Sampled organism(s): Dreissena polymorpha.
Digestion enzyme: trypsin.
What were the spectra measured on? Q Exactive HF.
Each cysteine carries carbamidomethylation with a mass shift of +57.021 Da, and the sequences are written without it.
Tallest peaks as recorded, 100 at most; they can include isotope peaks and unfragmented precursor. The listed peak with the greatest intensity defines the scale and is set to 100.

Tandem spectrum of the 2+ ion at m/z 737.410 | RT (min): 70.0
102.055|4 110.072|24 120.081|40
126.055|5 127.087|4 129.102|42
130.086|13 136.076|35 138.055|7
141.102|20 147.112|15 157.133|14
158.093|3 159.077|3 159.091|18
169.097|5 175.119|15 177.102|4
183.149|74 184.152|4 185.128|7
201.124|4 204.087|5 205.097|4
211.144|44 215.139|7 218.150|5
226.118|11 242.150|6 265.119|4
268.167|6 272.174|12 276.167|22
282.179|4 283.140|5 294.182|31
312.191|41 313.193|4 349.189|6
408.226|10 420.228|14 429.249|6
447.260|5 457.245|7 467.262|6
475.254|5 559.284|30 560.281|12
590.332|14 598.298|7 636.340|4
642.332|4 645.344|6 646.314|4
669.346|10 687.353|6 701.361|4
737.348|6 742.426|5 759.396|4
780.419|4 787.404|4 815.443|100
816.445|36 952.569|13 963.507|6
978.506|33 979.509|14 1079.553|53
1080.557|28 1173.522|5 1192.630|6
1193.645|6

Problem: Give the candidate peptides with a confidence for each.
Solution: LAPLTYPQGLAMAK [99%]

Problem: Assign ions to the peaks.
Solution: y1-H2O (129.10), y1-NH3 (130.09), imm. Y (136.08), y1 (147.11), a2 (157.13), b2 (185.13), y2-NH3 (201.12), y2 (218.15), internal GLA (242.15), b3 (282.18), internal PQG (283.14), internal PLT-H2O (294.18), internal PLT (312.19), internal PLT 13C (313.19), y3 (349.19), y8 2+ (408.23), y4 (420.23), internal PQGLA (467.26), internal PLTY (475.25), y6 (590.33), internal PQGLAM (598.30), y12-H2O 2+ (636.34), y12 2+ (645.34), y7-NH3 (701.36), y8 (815.44), y8 13C (816.45), y9 (978.51), y9 13C (979.51), y10 (1079.55), y10 13C (1080.56), y11 (1192.63)